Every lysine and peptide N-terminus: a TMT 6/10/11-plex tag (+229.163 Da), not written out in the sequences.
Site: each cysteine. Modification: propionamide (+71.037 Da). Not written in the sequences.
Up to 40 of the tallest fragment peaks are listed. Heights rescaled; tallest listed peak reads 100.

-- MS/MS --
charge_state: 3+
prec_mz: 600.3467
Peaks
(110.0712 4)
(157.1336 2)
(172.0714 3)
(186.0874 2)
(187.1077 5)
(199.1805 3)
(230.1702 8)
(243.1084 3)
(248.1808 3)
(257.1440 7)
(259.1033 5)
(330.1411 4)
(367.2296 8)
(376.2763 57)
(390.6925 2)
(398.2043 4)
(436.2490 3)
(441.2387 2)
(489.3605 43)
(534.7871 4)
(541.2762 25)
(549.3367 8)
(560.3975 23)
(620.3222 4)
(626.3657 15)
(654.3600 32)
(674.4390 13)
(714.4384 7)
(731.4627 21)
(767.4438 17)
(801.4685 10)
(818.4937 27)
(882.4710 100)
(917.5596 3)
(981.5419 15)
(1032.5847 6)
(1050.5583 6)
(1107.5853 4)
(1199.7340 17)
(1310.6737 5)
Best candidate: HCILDVSGNAIK (prob. 99%)
PTMs: only the fixed ones
Chemical formula: C73[13C]8H137N19[15N]2O22S
Intensity explained: 90%
Cleavages seen: 11 of 11
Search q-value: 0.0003
Observed mass: 1798.018 Da
Order not fixed by the main ion series: none
Explained peaks:
mz,ion
882.4710,b5
376.2763,y1
489.3605,y2
654.3600,b3
818.4937,y6
541.2762,b2
560.3975,y3
731.4627,y5
767.4438,b4
626.3657,a3
981.5419,b6
674.4390,y4
801.4685,y6-17
367.2296,b1
230.1702,intact tag
714.4384,y5-17
1032.5847,y8
1050.5583,b7-18
187.1077,int. VS
1310.6737,b10
259.1033,int. SGN
534.7871,b7^2
110.0712,immonium H
620.3222,b9^2
330.1411,int. SGNA
1107.5853,b8-18
917.5596,y7
172.0714,int. GN
243.1084,int. GNA
186.0874,int. NA

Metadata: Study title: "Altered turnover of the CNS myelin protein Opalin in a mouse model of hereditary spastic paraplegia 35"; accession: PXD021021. Taxonomy: Mus musculus. Sample conditions: material: brain myelin; mixed conditions: wild type and FA2H knockout at 6, 13 and 17 months. enzyme=trypsin. Mass spectrometer used: LTQ Orbitrap Velos. Peaks come from MaxQuant's processed lists, in which most multiply charged fragments are given as 1+.